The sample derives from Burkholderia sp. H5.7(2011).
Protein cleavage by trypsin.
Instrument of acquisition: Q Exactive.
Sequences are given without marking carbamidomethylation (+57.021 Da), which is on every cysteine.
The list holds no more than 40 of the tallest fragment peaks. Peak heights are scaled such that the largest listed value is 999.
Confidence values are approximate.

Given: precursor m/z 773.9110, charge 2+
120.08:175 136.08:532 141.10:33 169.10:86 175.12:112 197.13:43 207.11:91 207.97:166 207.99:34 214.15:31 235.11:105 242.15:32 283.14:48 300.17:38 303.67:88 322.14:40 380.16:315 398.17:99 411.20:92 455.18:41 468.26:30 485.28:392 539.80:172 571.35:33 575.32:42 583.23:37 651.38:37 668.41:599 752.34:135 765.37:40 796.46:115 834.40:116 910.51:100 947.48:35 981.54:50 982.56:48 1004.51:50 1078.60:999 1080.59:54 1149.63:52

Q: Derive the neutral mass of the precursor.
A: Evaluating 2 × (m/z − 1.00728) gives 1545.807 Da.

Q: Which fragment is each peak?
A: 175.12 y1 +R | 571.35 y5 | 668.41 y6 +P | 796.46 y7 +Q | 910.51 y8 +N | 981.54 y9 +A | 1078.60 y10 +P | 539.80 y10^2 | 1149.63 y11 +A | 575.32 y11^2 | 235.11 b2 +FS | 398.17 b3 +Y | 651.38 y6-17 | 380.16 b3-18 | 207.11 a2 | 141.10 int. AP-28 | 169.10 int. AP | 283.14 int. PAN | 322.14 int. SYA | 411.20 int. PANQ | 120.08 imm F | 136.08 imm Y

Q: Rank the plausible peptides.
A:
  FSYAPANQPPSVIR	99%